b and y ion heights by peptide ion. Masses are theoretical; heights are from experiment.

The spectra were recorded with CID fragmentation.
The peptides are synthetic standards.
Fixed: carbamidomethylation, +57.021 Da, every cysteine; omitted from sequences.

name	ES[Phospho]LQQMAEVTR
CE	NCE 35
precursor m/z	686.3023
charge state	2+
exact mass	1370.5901
mz 575.315 abund 100 <y5>
mz 504.278 abund 85 <y4>
mz 706.355 abund 67 <y6>
mz 834.414 abund 62 <y7>
mz 375.235 abund 54 <y3>
mz 276.167 abund 40 <y2>
mz 481.740 abund 17 <y8++>
mz 666.249 abund 13 <b5>
mz 962.472 abund 10 <y8>
mz 538.191 abund 8 <b4>
mz 621.781 abund 7 <y10++>
mz 797.290 abund 4 <b6>
mz 997.370 abund 4 <b8>
mz 410.132 abund 3 <b3>
mz 417.711 abund 3 <y7++>
mz 1197.486 abund 3 <b10>
mz 288.161 abund 2 <y5++>
mz 868.327 abund 2 <b7>
mz 1075.556 abund 2 <y9>
mz 1096.438 abund 2 <b9>
mz 297.048 abund 1 <b2>

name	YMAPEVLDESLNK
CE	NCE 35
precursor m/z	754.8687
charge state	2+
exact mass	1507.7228
mz 1143.589 abund 100 <y10>
mz 607.817 abund 69 <y11++>
mz 572.298 abund 56 <y10++>
mz 1214.626 abund 44 <y11>
mz 295.111 abund 21 <b2>
mz 818.425 abund 21 <y7>
mz 366.148 abund 20 <b3>
mz 705.341 abund 17 <y6>
mz 691.312 abund 12 <b6>
mz 917.494 abund 9 <y8>
mz 590.314 abund 8 <y5>
mz 804.396 abund 8 <b7>
mz 461.272 abund 6 <y4>
mz 919.423 abund 5 <b8>
mz 673.337 abund 4 <y12++>
mz 1046.536 abund 4 <y9>
mz 1048.466 abund 4 <b9>
mz 592.244 abund 3 <b5>
mz 1362.625 abund 3 <b12>
mz 261.156 abund 2 <y2>
mz 374.240 abund 2 <y3>
mz 1135.498 abund 2 <b10>
mz 1248.582 abund 2 <b11>
mz 1345.667 abund 1 <y12>

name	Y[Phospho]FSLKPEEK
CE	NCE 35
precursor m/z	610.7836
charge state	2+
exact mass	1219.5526
mz 502.251 abund 100 <y4>
mz 830.462 abund 67 <y7>
mz 945.412 abund 62 <b7>
mz 630.346 abund 54 <y5>
mz 391.105 abund 39 <b2>
mz 478.137 abund 32 <b3>
mz 415.735 abund 24 <y7++>
mz 276.155 abund 22 <y2>
mz 743.430 abund 19 <y6>
mz 1074.454 abund 17 <b8>
mz 591.221 abund 11 <b4>
mz 489.269 abund 9 <y8++>
mz 719.316 abund 5 <b5>
mz 405.198 abund 2 <y3>

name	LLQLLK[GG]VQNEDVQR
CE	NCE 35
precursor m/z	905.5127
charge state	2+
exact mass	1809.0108
mz 792.429 abund 100 <y12++>
mz 848.971 abund 74 <y13++>
mz 888.417 abund 66 <y7>
mz 987.485 abund 56 <y8>
mz 1229.623 abund 47 <y9>
mz 760.358 abund 37 <y6>
mz 823.540 abund 30 <b6>
mz 1050.667 abund 22 <b8>
mz 581.402 abund 18 <b5>
mz 646.315 abund 18 <y5>
mz 922.608 abund 17 <b7>
mz 355.234 abund 16 <b3>
mz 818.457 abund 15 <b13++>
mz 468.318 abund 14 <b4>
mz 517.273 abund 14 <y4>
mz 1342.707 abund 14 <y10>
mz 1455.791 abund 10 <y11>
mz 402.246 abund 9 <y3>
mz 1293.753 abund 9 <b10>
mz 754.428 abund 8 <b12++>
mz 1164.710 abund 8 <b9>
mz 1507.848 abund 8 <b12>
mz 1635.906 abund 8 <b13>
mz 582.859 abund 6 <b9++>
mz 303.178 abund 5 <y2>
mz 671.857 abund 5 <y10++>
mz 494.246 abund 4 <y8++>
mz 647.380 abund 4 <b10++>
mz 1408.779 abund 4 <b11>
mz 444.712 abund 3 <y7++>
mz 615.315 abund 3 <y9++>
mz 704.893 abund 3 <b11++>
mz 728.399 abund 3 <y11++>
mz 461.808 abund 2 <b7++>
mz 525.837 abund 2 <b8++>
mz 1583.850 abund 1 <y12>

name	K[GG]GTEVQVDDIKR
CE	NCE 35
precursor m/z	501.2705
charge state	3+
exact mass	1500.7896
mz 646.352 abund 100 <y5>
mz 745.420 abund 70 <y6>
mz 630.333 abund 65 <y11++>
mz 629.325 abund 54 <b5>
mz 486.777 abund 51 <y8++>
mz 601.822 abund 49 <y10++>
mz 757.384 abund 38 <b6>
mz 428.730 abund 37 <b7++>
mz 531.325 abund 36 <y4>
mz 373.214 abund 34 <y6++>
mz 530.257 abund 31 <b4>
mz 323.680 abund 28 <y5++>
mz 379.196 abund 28 <b6++>
mz 266.166 abund 21 <y4++>
mz 208.653 abund 19 <y3++>
mz 416.298 abund 19 <y3>
mz 300.167 abund 16 <b2>
mz 437.243 abund 16 <y7++>
mz 303.214 abund 14 <y2>
mz 315.166 abund 13 <b5++>
mz 175.119 abund 10 <y1>
mz 551.299 abund 10 <y9++>
mz 856.452 abund 9 <b7>
mz 401.214 abund 8 <b3>
mz 873.479 abund 8 <y7>
mz 543.757 abund 5 <b9++>
mz 972.547 abund 5 <y8>
mz 664.346 abund 4 <b11++>
mz 201.111 abund 3 <b3++>
mz 971.479 abund 3 <b8>
mz 1086.506 abund 3 <b9>
mz 600.299 abund 2 <b10++>
mz 265.632 abund 1 <b4++>
mz 1199.590 abund 1 <b10>

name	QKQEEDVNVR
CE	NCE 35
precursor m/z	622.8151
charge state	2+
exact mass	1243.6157
mz 487.299 abund 100 <y4>
mz 988.469 abund 55 <y8>
mz 558.786 abund 42 <y9++>
mz 860.411 abund 40 <y7>
mz 602.326 abund 37 <y5>
mz 731.368 abund 36 <y6>
mz 758.332 abund 36 <b6>
mz 1116.564 abund 31 <y9>
mz 388.230 abund 27 <y3>
mz 971.443 abund 19 <b8>
mz 274.187 abund 12 <y2>
mz 514.262 abund 12 <b4>
mz 1070.511 abund 12 <b9>
mz 257.161 abund 10 <b2>
mz 857.400 abund 4 <b7>
mz 366.188 abund 3 <y6++>
mz 643.305 abund 3 <b5>
mz 175.119 abund 1 <y1>
mz 385.219 abund 1 <b3>